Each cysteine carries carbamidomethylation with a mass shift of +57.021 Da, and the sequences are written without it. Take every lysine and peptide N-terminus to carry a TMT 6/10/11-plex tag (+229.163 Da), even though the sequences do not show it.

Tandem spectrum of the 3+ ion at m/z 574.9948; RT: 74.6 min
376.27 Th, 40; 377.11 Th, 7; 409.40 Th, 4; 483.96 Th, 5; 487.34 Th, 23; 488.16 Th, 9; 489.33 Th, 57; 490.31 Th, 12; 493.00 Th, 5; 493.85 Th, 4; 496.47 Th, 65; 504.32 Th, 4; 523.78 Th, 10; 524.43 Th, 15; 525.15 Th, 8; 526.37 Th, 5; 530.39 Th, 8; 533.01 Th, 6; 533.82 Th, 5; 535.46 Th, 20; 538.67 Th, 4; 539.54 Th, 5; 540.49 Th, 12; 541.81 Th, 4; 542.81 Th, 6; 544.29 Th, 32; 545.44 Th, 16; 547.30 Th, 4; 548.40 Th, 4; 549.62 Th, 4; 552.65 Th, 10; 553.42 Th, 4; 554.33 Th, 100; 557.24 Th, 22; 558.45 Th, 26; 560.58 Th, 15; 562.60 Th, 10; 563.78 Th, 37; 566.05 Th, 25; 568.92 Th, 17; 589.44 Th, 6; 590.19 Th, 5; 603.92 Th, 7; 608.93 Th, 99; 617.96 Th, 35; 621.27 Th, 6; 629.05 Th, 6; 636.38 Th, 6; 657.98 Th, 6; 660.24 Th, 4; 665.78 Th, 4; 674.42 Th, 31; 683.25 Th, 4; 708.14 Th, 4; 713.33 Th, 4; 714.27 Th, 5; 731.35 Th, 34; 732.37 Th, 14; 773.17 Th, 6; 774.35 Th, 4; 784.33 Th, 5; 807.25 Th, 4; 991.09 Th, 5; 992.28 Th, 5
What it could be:
1) QEEIQETFIK: firm, 98%
Chemical formula: C72[13C]8H129N15[15N]2O24
Precursor mass error: +1.2 ppm
Share of listed intensity explained: 48%
Protein match: DmX-like protein 1 (DMXL1, Q9Y485)
Peak labels:
376.27 Th, 40 y1; 377.11 Th, 7 y1 isotope; 409.40 Th, 4 ?; 483.96 Th, 5 ?; 487.34 Th, 23 b2; 488.16 Th, 9 b2 isotope; 489.33 Th, 57 y2; 490.31 Th, 12 y2 isotope; 493.00 Th, 5 ?; 493.85 Th, 4 ?; 496.47 Th, 65 ?; 504.32 Th, 4 ?; 523.78 Th, 10 ?; 524.43 Th, 15 ?; 525.15 Th, 8 ?; 526.37 Th, 5 ?; 530.39 Th, 8 ?; 533.01 Th, 6 ?; 533.82 Th, 5 ?; 535.46 Th, 20 b7-H2O++; 538.67 Th, 4 ?; 539.54 Th, 5 ?; 540.49 Th, 12 ?; 541.81 Th, 4 ?; 542.81 Th, 6 ?; 544.29 Th, 32 b7++; 545.44 Th, 16 ?; 547.30 Th, 4 ?; 548.40 Th, 4 ?; 549.62 Th, 4 ?; 552.65 Th, 10 ?; 553.42 Th, 4 ?; 554.33 Th, 100 y7++; 557.24 Th, 22 ?; 558.45 Th, 26 ?; 560.58 Th, 15 ?; 562.60 Th, 10 ?; 563.78 Th, 37 ?; 566.05 Th, 25 ?; 568.92 Th, 17 ?; 589.44 Th, 6 ?; 590.19 Th, 5 ?; 603.92 Th, 7 ?; 608.93 Th, 99 b8-H2O++; 617.96 Th, 35 b8++; 621.27 Th, 6 ?; 629.05 Th, 6 ?; 636.38 Th, 6 y3; 657.98 Th, 6 ?; 660.24 Th, 4 ?; 665.78 Th, 4 ?; 674.42 Th, 31 b9++; 683.25 Th, 4 ?; 708.14 Th, 4 ?; 713.33 Th, 4 ?; 714.27 Th, 5 ?; 731.35 Th, 34 ?; 732.37 Th, 14 ?; 773.17 Th, 6 ?; 774.35 Th, 4 ?; 784.33 Th, 5 ?; 807.25 Th, 4 ?; 991.09 Th, 5 ?; 992.28 Th, 5 ?

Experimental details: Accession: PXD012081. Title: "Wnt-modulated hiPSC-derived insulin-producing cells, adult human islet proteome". Biological source: Homo sapiens. Experimental condition: run type: fraction series; material: hiPSC-derived pancreatic endocrine cells and adult pancreatic islets (mixed in TMT pool); extract: basic pH reversed-phase peptide fraction. Proteins were proteolysed with trypsin. The fragmentation method was CID, and the measurements were made on Orbitrap Fusion. Fragment tolerance: 0.5 m/z.